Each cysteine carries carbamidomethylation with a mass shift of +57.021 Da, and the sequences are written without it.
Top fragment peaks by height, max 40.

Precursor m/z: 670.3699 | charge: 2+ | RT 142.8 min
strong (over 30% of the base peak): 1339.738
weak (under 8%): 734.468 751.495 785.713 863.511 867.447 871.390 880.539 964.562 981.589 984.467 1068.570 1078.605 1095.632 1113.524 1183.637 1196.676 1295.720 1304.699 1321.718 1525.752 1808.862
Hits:
  [+42.0106]-TTNTEPLLRPR	99%
Precursor error: -0.2 ppm | Share of listed intensity explained: 85% | Bonds covered: 6 of 10 | Protein match: Uncharacterized protein (LOC112278401, A9RAW3) | Residues: 2-12 | Organism: Physcomitrium patens | Neutral mass: 1338.725 Da | Residues whose order the peaks leave open: P6-R9, P10-R11
Peak annotations: 1339.738 -> precursor; 751.495 -> y6; 734.468 -> y6-17; 964.562 -> y8-17; 1068.570 -> b9; 1196.676 -> y10; 981.589 -> y8; 863.511 -> y7-17; 880.539 -> y7; 1078.605 -> y9-17; 1095.632 -> y9

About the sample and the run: Material from Physcomitrium patens was analysed. Protein cleavage by trypsin. The instrument was LTQ Orbitrap Velos.